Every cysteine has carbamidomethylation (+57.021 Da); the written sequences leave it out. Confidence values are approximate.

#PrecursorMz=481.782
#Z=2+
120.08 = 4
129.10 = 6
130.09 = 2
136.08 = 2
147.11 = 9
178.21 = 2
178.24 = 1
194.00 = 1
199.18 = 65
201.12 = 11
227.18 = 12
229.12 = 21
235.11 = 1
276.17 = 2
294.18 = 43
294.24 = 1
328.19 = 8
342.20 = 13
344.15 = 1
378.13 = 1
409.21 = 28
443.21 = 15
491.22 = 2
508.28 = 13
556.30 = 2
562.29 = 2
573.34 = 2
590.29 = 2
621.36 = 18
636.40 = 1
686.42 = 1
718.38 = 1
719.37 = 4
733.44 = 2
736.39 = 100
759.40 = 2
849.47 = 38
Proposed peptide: IIDLVDFK [99%]
Calculated monoisotopic mass: 961.5484 Da | Matched intensity: 93% | Bonds covered: 7 of 7 | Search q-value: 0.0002 | From protein: Insulin-degrading enzyme (LOC113505516, A0A7E5WU41) | Location: 985-992 | Protein's organism: Trichoplusia ni
Interpreted peaks: 147.11 = y1, 294.18 = y2, 409.21 = y3, 508.28 = y4, 621.36 = y5, 736.39 = y6, 849.47 = y7, 227.18 = b2, 342.20 = b3, 129.10 = y1-H2O, 130.09 = y1-NH3, 276.17 = y2-H2O, 718.38 = y6-H2O, 199.18 = a2, 201.12 = int ID-CO, 229.12 = int ID, 328.19 = int DLV, 443.21 = int DLVD, 120.08 = immonium F

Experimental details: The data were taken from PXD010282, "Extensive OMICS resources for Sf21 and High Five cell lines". The study covers Spodoptera frugiperda and Trichoplusia ni. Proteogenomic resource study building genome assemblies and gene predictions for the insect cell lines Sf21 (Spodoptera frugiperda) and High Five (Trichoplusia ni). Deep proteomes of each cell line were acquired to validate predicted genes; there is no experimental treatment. The sample: strain: High Five; material: cells; extract: tryptic peptides, high pH reversed-phase prefractionated; method: MaxQuant Andromeda peak list, HCD FTMS. The sample was digested using trypsin. Charge deconvolution was applied to those fragments whose charge was readable.